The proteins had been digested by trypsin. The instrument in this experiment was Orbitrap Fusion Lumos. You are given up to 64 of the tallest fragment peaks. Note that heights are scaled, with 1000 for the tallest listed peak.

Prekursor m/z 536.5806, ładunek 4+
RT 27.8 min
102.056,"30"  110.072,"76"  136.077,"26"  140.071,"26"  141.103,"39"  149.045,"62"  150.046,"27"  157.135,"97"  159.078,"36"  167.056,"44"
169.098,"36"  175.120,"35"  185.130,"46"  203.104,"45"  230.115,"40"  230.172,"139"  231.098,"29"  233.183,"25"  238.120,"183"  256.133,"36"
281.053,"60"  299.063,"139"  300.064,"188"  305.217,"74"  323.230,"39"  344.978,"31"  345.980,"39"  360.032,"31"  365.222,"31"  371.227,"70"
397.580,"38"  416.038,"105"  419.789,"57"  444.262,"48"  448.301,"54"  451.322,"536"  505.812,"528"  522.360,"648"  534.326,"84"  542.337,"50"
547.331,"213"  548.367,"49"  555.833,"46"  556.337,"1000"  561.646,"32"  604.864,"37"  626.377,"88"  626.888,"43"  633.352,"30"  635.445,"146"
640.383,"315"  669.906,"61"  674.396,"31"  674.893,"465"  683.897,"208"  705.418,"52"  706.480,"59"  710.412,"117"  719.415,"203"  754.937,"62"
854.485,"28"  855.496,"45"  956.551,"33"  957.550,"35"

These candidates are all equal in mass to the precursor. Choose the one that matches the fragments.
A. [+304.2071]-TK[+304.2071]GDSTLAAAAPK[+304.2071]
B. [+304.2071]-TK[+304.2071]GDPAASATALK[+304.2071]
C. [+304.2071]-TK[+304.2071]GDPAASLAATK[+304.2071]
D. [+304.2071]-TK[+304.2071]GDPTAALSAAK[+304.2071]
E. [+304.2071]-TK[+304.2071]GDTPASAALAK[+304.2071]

E, sequence [+304.2071]-TK[+304.2071]GDTPASAALAK[+304.2071]. Matching b and y ions: 5 for A, 6 for B, 4 for C, 7 for D and 13 for E.

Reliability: high
Ion assignments:
| m/z | ion |
|---|---|
| 141.103 | internal PA-CO |
| 157.135 | internal AL-CO |
| 159.078 | internal AS |
| 169.098 | internal PA |
| 185.130 | internal AL |
| 230.115 | internal ASA |
| 238.120 | internal PAS-H2O |
| 256.133 | internal PAS |
| 305.217 | cleaved tag |
| 419.789 | b(2)++ |
| 448.301 | b(3)++ |
| 451.322 | y(1) |
| 505.812 | b(4)++ |
| 522.360 | y(2) |
| 547.331 | b(5)-H2O++ |
| 556.337 | b(5)++ |
| 604.864 | b(6)++ |
| 635.445 | y(3) |
| 640.383 | b(7)++ |
| 674.893 | b(8)-H2O++ |
| 683.897 | b(8)++ |
| 706.480 | y(4) |
| 710.412 | b(9)-H2O++ |
| 719.415 | b(9)++ |
| 754.937 | b(10)++ |